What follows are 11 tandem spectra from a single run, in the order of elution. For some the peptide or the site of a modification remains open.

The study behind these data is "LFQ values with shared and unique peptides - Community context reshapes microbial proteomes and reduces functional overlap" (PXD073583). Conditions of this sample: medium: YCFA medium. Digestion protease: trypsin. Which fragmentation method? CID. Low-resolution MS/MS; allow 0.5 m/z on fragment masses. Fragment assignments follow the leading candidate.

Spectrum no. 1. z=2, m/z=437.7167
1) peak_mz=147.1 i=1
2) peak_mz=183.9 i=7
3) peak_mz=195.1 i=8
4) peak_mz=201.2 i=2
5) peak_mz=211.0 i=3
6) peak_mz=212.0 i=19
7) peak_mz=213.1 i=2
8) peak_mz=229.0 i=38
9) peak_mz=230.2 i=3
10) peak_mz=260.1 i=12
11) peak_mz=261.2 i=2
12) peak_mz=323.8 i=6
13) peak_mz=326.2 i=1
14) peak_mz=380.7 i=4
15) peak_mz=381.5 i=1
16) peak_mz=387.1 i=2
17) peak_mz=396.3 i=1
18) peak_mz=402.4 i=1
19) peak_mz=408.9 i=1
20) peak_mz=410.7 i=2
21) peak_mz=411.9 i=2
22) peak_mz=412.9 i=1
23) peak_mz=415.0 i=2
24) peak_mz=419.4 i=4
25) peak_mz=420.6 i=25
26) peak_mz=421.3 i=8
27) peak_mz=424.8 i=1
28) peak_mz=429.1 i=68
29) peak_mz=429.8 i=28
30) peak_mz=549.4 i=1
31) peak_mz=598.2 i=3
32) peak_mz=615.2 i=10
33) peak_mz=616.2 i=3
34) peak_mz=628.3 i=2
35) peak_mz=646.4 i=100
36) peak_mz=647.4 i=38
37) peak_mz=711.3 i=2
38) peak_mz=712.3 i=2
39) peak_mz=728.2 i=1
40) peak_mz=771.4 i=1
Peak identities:
260.1: y2
646.4: y6
323.8: y6^2+
380.7: y7^2+
229.0: b2
615.2: b6
211.0: b2-H2O
212.0: b2-NH3
598.2: b6-NH3
429.1: p-H2O^2+
616.2: b6 13C
647.4: y6 13C
Leading candidate: NNPSSDIK
Confidence: 0.95
Error: -0.4 ppm
Measured neutral mass: 873.419 Da
Order taken from the database: P3-D6, I7-K8

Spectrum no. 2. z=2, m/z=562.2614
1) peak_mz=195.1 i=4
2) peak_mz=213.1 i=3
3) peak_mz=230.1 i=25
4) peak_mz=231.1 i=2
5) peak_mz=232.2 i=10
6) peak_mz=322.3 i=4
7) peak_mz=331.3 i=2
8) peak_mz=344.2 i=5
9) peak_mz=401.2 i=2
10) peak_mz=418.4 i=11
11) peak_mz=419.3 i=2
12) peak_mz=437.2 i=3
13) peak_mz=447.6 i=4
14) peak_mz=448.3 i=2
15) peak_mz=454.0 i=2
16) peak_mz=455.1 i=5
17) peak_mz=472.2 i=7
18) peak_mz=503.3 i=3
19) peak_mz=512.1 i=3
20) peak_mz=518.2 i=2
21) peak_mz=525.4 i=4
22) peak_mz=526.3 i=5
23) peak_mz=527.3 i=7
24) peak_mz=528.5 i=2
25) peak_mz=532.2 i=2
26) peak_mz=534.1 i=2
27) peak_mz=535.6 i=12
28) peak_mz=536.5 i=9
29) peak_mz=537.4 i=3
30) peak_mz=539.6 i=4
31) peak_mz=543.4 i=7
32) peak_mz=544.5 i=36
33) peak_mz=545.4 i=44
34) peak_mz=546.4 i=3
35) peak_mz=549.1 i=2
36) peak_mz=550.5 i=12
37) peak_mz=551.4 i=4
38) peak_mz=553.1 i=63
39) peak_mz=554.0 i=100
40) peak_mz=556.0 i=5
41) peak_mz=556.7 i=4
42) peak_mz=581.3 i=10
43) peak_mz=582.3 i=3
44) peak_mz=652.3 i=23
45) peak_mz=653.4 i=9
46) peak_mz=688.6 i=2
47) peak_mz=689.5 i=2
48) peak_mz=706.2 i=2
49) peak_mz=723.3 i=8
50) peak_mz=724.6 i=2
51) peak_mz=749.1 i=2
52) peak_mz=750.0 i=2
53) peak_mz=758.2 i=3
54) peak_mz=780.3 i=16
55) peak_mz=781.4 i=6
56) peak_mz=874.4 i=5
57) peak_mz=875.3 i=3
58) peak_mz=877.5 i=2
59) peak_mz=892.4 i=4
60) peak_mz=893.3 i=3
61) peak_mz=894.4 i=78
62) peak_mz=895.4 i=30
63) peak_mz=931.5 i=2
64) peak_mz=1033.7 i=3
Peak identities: no assignments
Leading candidate: not identified
Measured neutral mass: 1122.508 Da

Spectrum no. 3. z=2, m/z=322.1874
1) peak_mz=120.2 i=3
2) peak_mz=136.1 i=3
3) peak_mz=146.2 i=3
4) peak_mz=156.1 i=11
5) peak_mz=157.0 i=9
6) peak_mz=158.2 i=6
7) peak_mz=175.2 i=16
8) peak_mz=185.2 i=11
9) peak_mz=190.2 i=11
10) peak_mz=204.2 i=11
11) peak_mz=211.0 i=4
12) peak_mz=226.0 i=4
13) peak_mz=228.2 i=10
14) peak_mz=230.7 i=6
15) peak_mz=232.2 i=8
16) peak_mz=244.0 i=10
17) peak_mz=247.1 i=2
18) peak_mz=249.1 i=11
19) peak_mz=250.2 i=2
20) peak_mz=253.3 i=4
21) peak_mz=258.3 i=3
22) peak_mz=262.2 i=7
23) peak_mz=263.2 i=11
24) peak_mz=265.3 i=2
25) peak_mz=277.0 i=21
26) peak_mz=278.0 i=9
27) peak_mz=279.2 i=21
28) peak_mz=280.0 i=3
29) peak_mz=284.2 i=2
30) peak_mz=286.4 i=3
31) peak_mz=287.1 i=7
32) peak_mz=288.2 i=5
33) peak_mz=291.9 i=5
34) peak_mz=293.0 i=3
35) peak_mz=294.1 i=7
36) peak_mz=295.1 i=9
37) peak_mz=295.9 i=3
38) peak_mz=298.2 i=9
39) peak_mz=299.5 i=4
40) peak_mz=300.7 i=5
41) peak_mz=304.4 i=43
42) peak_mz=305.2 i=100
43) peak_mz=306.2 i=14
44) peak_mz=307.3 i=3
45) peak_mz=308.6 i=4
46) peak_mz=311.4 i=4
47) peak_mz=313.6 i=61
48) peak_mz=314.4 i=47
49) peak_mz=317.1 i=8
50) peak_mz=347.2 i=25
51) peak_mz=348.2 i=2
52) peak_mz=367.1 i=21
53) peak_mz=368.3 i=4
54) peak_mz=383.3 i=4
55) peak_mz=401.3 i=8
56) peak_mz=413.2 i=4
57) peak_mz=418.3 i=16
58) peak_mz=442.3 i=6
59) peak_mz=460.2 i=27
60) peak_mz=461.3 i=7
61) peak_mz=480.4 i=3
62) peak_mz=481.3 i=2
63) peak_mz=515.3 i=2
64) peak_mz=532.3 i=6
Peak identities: no assignments
Leading candidate: none found
Measured neutral mass: 642.360 Da

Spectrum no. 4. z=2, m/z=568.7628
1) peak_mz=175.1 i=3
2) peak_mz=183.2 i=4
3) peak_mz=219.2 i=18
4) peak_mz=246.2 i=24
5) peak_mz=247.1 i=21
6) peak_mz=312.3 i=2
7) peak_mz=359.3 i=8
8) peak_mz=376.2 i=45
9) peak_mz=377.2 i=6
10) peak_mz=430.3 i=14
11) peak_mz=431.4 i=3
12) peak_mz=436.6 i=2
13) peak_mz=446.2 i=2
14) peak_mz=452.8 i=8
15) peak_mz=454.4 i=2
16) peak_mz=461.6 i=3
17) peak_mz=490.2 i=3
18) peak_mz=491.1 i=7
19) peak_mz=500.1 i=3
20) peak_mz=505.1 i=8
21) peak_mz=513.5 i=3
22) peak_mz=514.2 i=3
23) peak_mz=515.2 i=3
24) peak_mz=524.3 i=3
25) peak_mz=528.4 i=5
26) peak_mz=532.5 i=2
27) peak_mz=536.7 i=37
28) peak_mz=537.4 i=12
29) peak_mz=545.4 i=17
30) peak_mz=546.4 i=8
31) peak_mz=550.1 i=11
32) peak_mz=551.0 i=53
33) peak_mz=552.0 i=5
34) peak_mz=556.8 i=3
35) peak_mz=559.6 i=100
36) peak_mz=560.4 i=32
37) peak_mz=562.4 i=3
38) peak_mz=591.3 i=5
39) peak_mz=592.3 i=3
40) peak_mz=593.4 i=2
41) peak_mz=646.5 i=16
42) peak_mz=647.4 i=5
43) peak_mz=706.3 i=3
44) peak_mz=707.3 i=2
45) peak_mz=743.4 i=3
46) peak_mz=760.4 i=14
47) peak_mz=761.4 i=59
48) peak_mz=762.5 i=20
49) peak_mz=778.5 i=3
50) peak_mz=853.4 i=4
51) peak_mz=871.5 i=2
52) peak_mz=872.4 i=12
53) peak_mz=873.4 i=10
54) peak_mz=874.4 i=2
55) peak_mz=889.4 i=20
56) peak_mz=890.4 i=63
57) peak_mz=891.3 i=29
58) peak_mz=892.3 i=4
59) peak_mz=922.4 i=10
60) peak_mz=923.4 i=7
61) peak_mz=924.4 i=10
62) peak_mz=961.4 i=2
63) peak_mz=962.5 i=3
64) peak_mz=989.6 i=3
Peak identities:
175.1: y1
359.3: y3
545.4: y5
646.5: y6
761.4: y7
890.4: y8
247.1: b2
376.2: b3
491.1: b4
962.5: b9
528.4: y5-NH3
743.4: y7-H2O
872.4: y8-H2O
219.2: a2
559.6: p-H2O^2+
377.2: b3 13C
546.4: y5 13C
647.4: y6 13C
762.5: y7 13C
891.3: y8 13C
Leading candidate: MDEDTVSAIR
Confidence: 0.80
Measured neutral mass: 1135.511 Da

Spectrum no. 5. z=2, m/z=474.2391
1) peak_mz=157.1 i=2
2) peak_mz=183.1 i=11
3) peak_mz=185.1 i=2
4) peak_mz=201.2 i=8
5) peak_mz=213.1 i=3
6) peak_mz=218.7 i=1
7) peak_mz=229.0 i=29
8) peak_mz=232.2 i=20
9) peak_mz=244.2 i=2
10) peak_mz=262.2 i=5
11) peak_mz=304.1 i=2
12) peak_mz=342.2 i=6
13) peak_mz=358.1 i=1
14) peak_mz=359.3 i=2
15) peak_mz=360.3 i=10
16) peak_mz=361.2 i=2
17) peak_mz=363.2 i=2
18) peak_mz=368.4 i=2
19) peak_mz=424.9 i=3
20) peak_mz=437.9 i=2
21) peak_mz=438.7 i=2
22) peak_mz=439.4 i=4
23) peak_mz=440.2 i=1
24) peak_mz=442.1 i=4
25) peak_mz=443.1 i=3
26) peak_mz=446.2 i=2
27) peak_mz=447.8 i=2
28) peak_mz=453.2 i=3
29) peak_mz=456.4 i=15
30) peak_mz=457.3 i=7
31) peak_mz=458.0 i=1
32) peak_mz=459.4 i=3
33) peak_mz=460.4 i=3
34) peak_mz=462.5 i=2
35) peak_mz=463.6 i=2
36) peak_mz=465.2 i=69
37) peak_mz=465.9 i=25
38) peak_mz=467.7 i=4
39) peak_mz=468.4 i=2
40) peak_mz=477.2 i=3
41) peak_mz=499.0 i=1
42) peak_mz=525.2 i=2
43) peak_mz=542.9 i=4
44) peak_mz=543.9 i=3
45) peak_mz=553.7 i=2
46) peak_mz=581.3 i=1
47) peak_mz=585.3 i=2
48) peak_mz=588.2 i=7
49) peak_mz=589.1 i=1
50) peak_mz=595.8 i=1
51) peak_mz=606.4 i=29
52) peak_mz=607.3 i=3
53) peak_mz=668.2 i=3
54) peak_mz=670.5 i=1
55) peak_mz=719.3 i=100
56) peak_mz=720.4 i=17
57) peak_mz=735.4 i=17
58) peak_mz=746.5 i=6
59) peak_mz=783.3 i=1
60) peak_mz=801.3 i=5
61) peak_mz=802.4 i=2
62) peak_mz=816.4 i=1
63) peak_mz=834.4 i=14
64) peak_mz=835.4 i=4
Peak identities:
262.2: y2
363.2: y3
477.2: y4
606.4: y5
719.3: y6
360.3: y6^2+
834.4: y7
229.0: b2
342.2: b3
801.3: b7
588.2: y5-H2O
453.2: b4-H2O
668.2: b6-H2O
201.2: a2
465.2: p-H2O^2+
589.1: y5-H2O 13C
607.3: y5 13C
720.4: y6 13C
802.4: b7 13C
835.4: y7 13C
Leading candidate: LDLENTDK
Confidence: 0.95
Error: +3.1 ppm
Measured neutral mass: 946.464 Da
Order taken from the database: none

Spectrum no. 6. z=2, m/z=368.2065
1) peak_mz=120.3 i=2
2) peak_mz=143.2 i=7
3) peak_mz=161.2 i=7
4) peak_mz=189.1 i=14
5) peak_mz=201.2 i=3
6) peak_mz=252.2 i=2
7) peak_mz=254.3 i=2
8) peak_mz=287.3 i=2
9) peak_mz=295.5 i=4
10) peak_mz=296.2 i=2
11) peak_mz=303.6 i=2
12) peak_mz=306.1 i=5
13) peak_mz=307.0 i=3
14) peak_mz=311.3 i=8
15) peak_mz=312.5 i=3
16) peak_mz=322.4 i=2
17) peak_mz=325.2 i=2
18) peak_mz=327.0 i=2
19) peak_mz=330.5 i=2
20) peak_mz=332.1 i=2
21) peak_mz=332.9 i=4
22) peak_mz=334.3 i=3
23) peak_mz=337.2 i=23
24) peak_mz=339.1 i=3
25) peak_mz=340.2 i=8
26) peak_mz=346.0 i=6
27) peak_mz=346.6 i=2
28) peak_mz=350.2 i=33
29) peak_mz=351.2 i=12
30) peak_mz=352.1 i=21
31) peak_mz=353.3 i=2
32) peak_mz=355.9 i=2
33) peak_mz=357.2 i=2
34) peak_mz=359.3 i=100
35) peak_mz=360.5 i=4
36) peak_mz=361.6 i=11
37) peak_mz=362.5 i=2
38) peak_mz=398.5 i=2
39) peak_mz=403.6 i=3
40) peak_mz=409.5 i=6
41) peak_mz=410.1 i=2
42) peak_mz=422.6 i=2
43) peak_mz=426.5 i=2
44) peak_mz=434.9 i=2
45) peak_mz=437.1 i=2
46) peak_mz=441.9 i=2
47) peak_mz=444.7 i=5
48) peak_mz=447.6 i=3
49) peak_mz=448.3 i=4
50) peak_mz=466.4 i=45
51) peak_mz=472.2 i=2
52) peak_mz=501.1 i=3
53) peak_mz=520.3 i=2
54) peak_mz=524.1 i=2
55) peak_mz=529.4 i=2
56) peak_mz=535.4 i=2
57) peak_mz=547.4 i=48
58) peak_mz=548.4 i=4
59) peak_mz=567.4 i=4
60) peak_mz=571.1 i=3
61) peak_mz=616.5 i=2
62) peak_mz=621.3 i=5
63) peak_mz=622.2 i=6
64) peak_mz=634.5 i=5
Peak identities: no assignments
Leading candidate: not identified
Measured neutral mass: 734.398 Da

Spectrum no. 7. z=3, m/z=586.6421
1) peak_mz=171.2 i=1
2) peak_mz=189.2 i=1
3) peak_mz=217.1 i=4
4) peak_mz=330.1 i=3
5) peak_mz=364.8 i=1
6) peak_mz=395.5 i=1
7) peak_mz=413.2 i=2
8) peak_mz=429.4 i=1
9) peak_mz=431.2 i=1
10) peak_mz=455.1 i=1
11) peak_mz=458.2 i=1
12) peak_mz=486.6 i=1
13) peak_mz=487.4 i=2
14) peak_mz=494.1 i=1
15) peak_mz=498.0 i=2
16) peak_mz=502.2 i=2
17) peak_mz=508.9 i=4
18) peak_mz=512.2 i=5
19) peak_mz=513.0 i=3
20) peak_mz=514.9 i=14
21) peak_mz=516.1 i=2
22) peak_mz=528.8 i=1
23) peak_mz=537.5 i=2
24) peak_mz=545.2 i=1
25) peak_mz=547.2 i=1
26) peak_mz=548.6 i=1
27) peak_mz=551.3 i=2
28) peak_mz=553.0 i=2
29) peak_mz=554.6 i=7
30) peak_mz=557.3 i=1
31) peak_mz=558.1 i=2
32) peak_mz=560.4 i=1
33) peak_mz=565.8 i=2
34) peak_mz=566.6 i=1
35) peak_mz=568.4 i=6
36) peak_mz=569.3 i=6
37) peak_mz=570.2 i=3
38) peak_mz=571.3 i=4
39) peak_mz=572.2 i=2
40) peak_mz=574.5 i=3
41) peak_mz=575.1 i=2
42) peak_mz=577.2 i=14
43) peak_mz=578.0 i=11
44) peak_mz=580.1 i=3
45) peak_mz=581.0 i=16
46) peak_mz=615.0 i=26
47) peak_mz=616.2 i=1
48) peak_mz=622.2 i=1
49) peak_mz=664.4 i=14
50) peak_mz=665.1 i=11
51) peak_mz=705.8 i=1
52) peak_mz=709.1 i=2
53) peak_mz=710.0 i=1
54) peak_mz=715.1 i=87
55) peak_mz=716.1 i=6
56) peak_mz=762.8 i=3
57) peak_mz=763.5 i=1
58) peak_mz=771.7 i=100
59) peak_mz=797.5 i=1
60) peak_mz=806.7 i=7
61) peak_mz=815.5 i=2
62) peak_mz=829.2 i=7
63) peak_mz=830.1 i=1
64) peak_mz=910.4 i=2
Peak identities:
498.0: y8^2+
571.3: y9^2+
664.4: y11^2+
715.1: y12^2+
771.7: y13^2+
514.9: y13^3+
829.2: y14^2+
217.1: b2
330.1: b3
806.7: b14^2+
512.2: b5-H2O
502.2: a5
615.0: y10^2+ or y5
Leading candidate: TDITVSFHELKNPEK
Confidence: 0.99
Error: +2.8 ppm
Measured neutral mass: 1756.904 Da
Order taken from the database: V5-S6, H8-E14

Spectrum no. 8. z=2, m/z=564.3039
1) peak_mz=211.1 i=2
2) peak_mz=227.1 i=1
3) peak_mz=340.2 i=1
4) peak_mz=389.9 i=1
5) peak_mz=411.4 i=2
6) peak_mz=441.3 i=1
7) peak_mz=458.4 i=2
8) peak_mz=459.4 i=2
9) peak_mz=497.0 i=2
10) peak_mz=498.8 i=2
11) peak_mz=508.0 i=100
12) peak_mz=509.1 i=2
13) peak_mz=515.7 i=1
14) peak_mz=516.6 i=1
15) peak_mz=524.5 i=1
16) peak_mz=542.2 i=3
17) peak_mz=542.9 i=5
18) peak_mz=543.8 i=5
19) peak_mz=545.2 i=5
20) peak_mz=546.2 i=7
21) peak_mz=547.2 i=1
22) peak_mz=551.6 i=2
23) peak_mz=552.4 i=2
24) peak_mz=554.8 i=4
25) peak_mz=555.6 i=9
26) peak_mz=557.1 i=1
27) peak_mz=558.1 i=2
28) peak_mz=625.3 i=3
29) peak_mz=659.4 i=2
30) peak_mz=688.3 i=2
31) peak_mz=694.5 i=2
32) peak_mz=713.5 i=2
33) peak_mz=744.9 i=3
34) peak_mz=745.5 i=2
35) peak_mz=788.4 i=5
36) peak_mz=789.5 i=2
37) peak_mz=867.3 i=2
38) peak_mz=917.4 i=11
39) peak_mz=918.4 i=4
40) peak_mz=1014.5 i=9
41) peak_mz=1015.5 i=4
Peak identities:
625.3: y5
788.4: y6
917.4: y7
1014.5: y8
508.0: y8^2+
555.6: p-H2O^2+
789.5: y6 13C
918.4: y7 13C
1015.5: y8 13C
Leading candidate: IPEYTLTYK
Confidence: 0.95
Error: +2.0 ppm
Measured neutral mass: 1126.593 Da
Order taken from the database: T5-K9

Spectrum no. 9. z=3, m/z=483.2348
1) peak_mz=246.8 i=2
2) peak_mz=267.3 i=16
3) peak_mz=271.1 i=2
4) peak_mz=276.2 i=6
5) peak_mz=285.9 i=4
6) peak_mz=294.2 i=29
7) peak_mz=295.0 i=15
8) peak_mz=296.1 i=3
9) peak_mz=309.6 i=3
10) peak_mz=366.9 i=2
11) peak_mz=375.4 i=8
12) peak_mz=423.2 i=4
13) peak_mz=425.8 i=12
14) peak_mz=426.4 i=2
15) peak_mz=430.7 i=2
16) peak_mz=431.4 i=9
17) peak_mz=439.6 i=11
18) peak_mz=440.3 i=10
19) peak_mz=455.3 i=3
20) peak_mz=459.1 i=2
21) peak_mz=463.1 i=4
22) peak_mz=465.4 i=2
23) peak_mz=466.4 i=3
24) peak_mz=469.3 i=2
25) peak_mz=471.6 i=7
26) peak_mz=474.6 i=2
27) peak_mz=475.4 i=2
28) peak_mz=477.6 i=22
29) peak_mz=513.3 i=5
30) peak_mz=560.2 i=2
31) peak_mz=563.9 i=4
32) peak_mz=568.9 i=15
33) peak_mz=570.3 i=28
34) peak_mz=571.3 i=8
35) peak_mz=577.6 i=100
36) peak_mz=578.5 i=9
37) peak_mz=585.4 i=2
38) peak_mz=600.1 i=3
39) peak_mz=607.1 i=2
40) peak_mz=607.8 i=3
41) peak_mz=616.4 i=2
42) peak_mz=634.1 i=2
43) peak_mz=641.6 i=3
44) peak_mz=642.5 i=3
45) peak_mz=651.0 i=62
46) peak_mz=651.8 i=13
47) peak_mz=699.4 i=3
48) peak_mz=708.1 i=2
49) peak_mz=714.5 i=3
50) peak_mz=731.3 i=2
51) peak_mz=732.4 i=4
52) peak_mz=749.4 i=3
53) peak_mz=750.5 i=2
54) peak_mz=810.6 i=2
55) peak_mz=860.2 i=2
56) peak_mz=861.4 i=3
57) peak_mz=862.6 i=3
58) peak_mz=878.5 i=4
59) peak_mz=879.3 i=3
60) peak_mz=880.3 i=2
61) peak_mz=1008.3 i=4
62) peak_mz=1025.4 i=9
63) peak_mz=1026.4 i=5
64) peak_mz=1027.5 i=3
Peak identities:
294.2: y2
570.3: y4
616.4: y9^2+
463.1: b4
878.5: b7
439.6: b7^2+
577.6: b9^2+
276.2: y2-H2O
568.9: b9-H2O^2+
651.0: y10-H2O^2+ or b10^2+
477.6: p-H2O^3+
571.3: y4 13C
Leading candidate: ESVFHDYYLFK
Confidence: 0.75
Measured neutral mass: 1446.683 Da

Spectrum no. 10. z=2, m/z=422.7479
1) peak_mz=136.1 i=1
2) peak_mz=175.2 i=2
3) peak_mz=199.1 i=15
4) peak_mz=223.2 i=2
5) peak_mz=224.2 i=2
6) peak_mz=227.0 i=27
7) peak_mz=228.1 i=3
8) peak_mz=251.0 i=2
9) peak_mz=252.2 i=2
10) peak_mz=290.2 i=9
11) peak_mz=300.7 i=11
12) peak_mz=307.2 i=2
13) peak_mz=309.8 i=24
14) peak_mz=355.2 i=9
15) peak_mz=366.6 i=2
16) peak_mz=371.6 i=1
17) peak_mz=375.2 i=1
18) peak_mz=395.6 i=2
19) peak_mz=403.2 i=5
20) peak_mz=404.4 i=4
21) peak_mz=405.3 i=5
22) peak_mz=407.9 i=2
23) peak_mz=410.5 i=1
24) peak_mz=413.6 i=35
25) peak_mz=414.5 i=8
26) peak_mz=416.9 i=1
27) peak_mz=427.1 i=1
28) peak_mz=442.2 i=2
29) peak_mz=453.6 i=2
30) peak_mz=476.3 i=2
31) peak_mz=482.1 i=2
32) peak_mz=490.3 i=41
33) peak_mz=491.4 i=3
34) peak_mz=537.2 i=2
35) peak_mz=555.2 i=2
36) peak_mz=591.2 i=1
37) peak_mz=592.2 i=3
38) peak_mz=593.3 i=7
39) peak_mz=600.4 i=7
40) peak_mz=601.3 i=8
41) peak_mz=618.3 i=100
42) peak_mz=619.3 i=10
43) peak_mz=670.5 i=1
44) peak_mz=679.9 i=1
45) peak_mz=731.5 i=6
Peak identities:
290.2: y2
403.2: y3
490.3: y4
618.3: y5
309.8: y5^2+
731.5: y6
227.0: b2
355.2: b3
442.2: b4
600.4: y5-H2O
601.3: y5-NH3
300.7: y5-H2O^2+
199.1: a2
413.6: p-H2O^2+
491.4: y4 13C
619.3: y5 13C
Leading candidate: LLQSIDR
Confidence: 0.95
Error: -0.2 ppm
Measured neutral mass: 843.481 Da
Order taken from the database: D6-R7

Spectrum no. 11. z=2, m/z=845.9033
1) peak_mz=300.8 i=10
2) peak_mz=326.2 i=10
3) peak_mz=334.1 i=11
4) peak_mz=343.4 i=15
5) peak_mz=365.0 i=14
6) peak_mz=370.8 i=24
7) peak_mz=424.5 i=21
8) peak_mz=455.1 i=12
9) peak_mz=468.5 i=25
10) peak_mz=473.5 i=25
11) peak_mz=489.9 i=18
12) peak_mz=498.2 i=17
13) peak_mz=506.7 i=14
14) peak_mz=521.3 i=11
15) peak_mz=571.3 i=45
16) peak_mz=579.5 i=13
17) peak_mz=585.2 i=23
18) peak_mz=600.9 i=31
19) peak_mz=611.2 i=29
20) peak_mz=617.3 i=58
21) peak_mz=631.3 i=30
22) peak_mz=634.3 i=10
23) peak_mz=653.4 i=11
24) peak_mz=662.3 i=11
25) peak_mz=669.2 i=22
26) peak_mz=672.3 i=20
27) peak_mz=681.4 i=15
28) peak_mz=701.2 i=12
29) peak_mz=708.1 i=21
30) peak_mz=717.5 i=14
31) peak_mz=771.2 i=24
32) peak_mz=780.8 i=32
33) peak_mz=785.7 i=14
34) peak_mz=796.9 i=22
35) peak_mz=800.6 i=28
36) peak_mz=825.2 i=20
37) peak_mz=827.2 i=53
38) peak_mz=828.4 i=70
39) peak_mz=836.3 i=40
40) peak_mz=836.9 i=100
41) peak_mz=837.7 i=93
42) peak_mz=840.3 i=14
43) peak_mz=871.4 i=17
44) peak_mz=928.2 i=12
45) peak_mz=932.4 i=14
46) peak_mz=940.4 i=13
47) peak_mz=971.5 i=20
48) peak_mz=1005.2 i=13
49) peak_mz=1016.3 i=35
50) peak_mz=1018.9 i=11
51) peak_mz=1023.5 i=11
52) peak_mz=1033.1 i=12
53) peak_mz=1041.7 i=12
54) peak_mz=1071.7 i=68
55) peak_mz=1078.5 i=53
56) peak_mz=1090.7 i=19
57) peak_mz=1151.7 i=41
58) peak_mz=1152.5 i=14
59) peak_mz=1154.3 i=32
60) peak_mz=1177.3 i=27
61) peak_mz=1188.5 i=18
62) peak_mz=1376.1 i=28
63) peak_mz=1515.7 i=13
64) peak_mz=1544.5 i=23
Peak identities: no assignments
Leading candidate: not identified
Measured neutral mass: 1689.792 Da